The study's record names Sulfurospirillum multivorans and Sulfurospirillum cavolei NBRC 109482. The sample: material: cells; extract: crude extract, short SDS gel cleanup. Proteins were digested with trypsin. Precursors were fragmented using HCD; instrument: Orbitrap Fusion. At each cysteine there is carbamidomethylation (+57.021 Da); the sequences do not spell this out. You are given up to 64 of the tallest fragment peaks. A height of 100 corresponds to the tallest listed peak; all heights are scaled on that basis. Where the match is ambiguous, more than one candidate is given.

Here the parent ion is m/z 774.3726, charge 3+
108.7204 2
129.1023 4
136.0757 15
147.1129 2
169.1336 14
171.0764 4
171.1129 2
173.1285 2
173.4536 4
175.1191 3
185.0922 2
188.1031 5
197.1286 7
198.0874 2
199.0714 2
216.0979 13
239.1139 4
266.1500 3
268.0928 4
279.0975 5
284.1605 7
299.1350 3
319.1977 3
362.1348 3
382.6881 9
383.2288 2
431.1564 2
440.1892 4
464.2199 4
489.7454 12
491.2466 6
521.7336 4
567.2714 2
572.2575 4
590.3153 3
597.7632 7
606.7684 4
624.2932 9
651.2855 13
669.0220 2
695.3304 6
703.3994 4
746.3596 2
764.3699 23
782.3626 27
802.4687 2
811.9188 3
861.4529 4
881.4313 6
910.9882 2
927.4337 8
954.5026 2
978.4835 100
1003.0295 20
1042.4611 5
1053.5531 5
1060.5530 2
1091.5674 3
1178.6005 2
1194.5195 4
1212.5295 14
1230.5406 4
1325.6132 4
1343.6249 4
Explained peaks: 136.0757 [imm. Y], 169.1336 [int(PV-CO)], 175.1191 [y1], 185.0922 [int(SP)], 197.1286 [int(PV)], 239.1139 [b2], 266.1500 [int(PVS-H2O)], 279.0975 [int(YD)], 284.1605 [int(PVS)], 299.1350 [int(SPN)], 382.6881 [b8++], 440.1892 [b5], 464.2199 [b9++], 489.7454 [y10++], 521.7336 [b10++], 567.2714 [y5], 572.2575 [b11++], 606.7684 [b12-H2O++], 624.2932 [y6], 651.2855 [b7], 695.3304 [y7], 746.3596 [b8-H2O], 764.3699 [b8], 782.3626 [y8], 881.4313 [y9], 927.4337 [b9], 978.4835 [y10], 1042.4611 [b10], 1091.5674 [y11], 1178.6005 [y12], 1212.5295 [b12-H2O], 1230.5406 [b12], 1325.6132 [b13-H2O], 1343.6249 [b13]
Peptide matches: {"THGGSPNLYDTSIPVSAGGMGFR": "99%"}
Theoretical neutral mass: 2320.0906 Da
Share of listed intensity explained: 73%
Bond coverage: 15 of 22
Observed mass: 2320.096 Da
Order not shown by the fragments: T1-H2, G3-S5, P6-N7, G19-F22
Likely also present: NTTPSVVAFTDKEEVLVGDTAK, 3+, precursor 774.40. Ions: 147.1129 [y1], 216.0979 [b2], 319.1977 [y3], 491.2466 [y5], 590.3153 [y6], 703.3994 [y7], 802.4687 [y8], 1060.5530 [y10]